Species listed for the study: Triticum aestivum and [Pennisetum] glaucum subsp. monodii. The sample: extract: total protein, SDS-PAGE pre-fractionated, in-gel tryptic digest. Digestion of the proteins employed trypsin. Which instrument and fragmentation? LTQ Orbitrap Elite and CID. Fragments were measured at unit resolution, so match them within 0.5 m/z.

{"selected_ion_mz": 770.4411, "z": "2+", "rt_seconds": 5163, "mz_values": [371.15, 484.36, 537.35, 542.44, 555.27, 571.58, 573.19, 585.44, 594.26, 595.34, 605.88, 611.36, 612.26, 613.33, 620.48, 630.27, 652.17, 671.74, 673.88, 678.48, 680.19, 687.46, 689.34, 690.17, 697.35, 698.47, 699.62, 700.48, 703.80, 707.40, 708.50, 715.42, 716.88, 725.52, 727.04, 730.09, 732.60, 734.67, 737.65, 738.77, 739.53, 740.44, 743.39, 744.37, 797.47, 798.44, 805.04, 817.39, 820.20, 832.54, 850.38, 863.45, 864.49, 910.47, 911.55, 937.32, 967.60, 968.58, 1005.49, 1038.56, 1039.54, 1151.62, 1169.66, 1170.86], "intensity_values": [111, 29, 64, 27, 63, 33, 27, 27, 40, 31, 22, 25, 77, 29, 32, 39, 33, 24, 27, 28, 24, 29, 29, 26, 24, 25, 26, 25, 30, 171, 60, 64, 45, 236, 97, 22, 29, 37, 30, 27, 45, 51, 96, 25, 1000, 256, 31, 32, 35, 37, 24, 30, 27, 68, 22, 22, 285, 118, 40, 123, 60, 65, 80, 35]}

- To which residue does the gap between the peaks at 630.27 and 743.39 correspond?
  Gap 113.12: leucine or isoleucine (L/I), residue mass 113.08.

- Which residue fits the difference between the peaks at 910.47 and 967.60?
  The gap is 57.13, which matches glycine (G), residue mass 57.02.

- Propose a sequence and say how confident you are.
  TSSLLAGIPETVPVR, probability 99%

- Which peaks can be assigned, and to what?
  {"371.15": "b4-18 or y3", "555.27": "b6-18", "612.26": "b7-18", "613.33": "b7-18+i", "630.27": "b7", "715.42": "a8", "725.52": "b8-18", "743.39": "b8", "744.37": "b8+i", "797.47": "y7", "798.44": "y7+i", "910.47": "y8", "911.55": "y8+i", "967.60": "y9", "968.58": "y9+i", "1038.56": "y10", "1039.54": "y10+i", "1169.66": "b12"}

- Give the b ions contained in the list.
  b7, b8 and b12.

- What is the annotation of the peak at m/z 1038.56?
  It is y10 at m/z 1038.56: the last 10 residues (AGIPETVPVR), charge 1+.